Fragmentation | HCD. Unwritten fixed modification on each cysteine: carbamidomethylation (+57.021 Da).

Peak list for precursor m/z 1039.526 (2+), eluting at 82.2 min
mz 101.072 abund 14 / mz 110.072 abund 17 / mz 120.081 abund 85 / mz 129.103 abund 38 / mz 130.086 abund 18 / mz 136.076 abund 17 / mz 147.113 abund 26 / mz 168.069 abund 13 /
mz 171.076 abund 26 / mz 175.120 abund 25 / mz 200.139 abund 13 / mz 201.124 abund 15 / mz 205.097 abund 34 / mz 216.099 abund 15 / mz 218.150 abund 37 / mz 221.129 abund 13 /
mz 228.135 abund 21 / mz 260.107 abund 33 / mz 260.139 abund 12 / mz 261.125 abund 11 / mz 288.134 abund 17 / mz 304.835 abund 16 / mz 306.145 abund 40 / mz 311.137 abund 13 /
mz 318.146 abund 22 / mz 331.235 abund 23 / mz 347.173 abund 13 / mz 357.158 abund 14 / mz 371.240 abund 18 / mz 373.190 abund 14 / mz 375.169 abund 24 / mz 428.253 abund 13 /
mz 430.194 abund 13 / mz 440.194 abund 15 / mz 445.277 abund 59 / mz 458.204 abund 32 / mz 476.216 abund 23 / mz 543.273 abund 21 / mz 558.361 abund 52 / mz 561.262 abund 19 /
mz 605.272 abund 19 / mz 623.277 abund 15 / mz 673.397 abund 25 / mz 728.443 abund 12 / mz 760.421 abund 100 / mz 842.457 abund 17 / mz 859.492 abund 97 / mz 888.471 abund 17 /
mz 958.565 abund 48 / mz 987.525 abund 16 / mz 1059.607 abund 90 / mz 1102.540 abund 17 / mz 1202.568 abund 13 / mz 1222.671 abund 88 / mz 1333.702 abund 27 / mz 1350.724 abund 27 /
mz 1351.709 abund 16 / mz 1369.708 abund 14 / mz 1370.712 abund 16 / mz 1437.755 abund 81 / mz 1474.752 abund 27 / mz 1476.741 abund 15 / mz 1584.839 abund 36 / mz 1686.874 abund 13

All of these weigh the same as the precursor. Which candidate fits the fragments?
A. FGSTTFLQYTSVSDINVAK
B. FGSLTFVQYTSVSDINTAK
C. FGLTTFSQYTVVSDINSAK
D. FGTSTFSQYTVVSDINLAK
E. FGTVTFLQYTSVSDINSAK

Candidate D. In terms of matched b and y ions, the counts are 5 for A, 3 for B, 3 for C, 16 for D and 4 for E.

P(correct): 99%
Annotated peaks: 760.42 (y7), 859.49 (y8), 1059.61 (y10), 1222.67 (y11), 120.08 (imm(F)), 1437.76 (y13), 445.28 (y4), 558.36 (y5), 958.57 (y9), 306.15 (b3), 129.10 (y1-H2O), 218.15 (y2), 1584.84 (y14), 205.10 (b2), 1333.70 (y12-NH3), 1350.72 (y12), 147.11 (y1), 673.40 (y6), 375.17 (b4-H2O), 331.24 (y3), 476.22 (b5-H2O), 228.14 (int IN), 130.09 (y1-NH3), 842.46 (y8-NH3), 288.13 (b3-H2O), 136.08 (imm(Y)), 623.28 (b6-H2O), 201.12 (y2-NH3), 216.10 (int SQ), 101.07 (imm(Q)), 430.19 (int SDIN), 200.14 (y2-H2O), 428.25 (y4-NH3)